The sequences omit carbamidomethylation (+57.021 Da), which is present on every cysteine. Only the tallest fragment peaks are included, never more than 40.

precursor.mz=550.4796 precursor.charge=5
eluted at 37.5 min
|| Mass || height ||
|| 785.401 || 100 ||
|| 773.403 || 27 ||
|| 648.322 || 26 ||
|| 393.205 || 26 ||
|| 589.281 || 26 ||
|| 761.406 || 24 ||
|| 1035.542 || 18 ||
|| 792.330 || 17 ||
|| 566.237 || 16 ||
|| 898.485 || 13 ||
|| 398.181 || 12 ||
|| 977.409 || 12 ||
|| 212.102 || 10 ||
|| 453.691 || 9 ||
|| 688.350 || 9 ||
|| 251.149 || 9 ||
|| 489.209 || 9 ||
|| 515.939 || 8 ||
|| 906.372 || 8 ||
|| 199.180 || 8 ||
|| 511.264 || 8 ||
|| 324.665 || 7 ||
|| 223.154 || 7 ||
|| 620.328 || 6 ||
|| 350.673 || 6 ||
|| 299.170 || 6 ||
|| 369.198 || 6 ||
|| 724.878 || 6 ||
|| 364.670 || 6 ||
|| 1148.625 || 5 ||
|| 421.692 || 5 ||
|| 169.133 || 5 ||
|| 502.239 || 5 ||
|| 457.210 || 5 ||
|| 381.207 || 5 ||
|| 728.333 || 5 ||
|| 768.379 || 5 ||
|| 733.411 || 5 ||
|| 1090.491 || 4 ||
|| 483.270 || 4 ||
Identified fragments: {"y3": 369.198, "y5": 589.281, "y6": 688.350, "y7": 785.401, "y7²⁺": 393.205, "y8": 898.485, "y9": 1035.542, "y10": 1148.625, "y12²⁺": 724.878, "y13²⁺": 773.403, "y13³⁺": 515.939, "b4": 566.237, "b6": 792.330, "b7": 906.372, "b7²⁺": 453.691, "b8": 977.409, "b8²⁺": 489.209, "b9": 1090.491, "y7-NH3": 768.379, "b4-CH4SO": 502.239, "b6-CH4SO": 728.333, "PN internal": 212.102, "LH-CO internal": 223.154, "LH internal": 251.149, "NAL internal": 299.170, "PNW internal": 398.181, "LPNW internal": 511.264, "PNWLH internal": 648.322, "PNWLHI internal": 761.406}
Assignment: M[Oxidation]FRDPENALLPNWLHIPVGYHGR
Confidence: secure
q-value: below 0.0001 | Taxon: Flavobacterium johnsoniae | Order not fixed by the main ion series: M1-D4, P5-E6, N12-W13, G19-Y20, H21-R23

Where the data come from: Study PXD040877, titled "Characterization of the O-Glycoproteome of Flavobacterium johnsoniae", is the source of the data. Origin (species): Flavobacterium johnsoniae UW101. The sample: strain: UW101; material: soluble fraction; extract: SDS-PAGE gel bands, trypsin digest. Digestion: trypsin. Data were collected on Orbitrap Fusion Lumos.